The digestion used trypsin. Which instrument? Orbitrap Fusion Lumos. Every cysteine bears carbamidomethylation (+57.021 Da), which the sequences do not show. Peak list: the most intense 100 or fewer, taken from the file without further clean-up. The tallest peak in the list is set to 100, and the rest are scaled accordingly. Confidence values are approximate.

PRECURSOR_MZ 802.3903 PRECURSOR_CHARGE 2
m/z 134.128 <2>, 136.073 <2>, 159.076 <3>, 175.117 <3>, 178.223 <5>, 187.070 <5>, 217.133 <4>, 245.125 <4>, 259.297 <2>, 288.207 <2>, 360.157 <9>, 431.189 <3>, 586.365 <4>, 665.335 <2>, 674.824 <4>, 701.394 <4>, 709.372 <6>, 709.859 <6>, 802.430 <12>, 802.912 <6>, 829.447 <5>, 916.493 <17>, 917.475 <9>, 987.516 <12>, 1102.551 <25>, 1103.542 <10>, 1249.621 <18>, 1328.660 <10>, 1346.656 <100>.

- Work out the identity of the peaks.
  y1 +R 175.117; y2 +L 288.207; y5 +AQV 586.365; y6 +D 701.394; y7 +Q 829.447; y8 +S 916.493; y9 +A 987.516; y10 +D 1102.551; y11 +F 1249.621; y12 +P 1346.656; b2 +DA 187.070; y12-H2O 1328.660; y12-NH3 2+ 665.335; a2 159.076; int. PFD 360.157; int. APFD 431.189

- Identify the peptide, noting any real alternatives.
  DAAPFDASQDAQVLR (prob. 99%)

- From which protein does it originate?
  Annexin B10 (AnxB10, P22465), residues 11 to 25.

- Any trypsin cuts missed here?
  Zero missed sites.

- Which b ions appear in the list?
  b2.